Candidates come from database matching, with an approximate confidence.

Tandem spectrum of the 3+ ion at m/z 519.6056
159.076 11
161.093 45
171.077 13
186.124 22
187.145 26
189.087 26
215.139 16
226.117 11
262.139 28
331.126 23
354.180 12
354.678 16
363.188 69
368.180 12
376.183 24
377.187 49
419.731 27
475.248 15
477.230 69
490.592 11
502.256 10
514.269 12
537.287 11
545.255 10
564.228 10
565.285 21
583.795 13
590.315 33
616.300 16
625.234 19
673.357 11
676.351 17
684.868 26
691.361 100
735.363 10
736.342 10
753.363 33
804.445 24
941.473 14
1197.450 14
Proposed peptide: STGKQNHITITNDK 0.99
Modified residues: none
Molecular formula: C64H109N21O24
Error: -0.3 ppm
Explained intensity: 73%
Bond coverage: 10 of 13
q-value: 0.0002
Precursor neutral mass: 1555.795 Da
Residues the ladder does not order: G3-Q5, D13-K14
Matched peaks:
159.076 11 TG internal
161.093 45 a2+
171.077 13 b2-H2O+
186.124 22 GK internal
187.145 26 IT-CO internal
189.087 26 b2+
215.139 16 IT internal
226.117 11 ?
262.139 28 y2+
331.126 23 TND internal
354.180 12 ?
354.678 16 ?
363.188 69 ?
368.180 12 b7-H2O++
376.183 24 y3+
377.187 49 b7++
419.731 27 ?
475.248 15 b9-H2O++
477.230 69 y4+
490.592 11 y13+++
502.256 10 b5+
514.269 12 ?
537.287 11 ?
545.255 10 ?
564.228 10 ?
565.285 21 ?
583.795 13 y10-NH3++
590.315 33 y5+
616.300 16 b6+
625.234 19 ?
673.357 11 y6-H2O+
676.351 17 y12-NH3++
684.868 26 y12++
691.361 100 y6+
735.363 10 ?
736.342 10 b7-NH3+
753.363 33 b7+
804.445 24 y7+
941.473 14 ?
1197.450 14 ?

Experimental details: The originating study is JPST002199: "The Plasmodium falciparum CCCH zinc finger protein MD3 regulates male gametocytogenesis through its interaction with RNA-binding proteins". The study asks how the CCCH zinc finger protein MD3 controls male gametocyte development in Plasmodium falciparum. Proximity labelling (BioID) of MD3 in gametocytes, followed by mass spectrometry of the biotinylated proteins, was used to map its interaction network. The sample: organism: Plasmodium falciparum. Proteins were subjected to digestion with trypsin. The fragments were produced by HCD.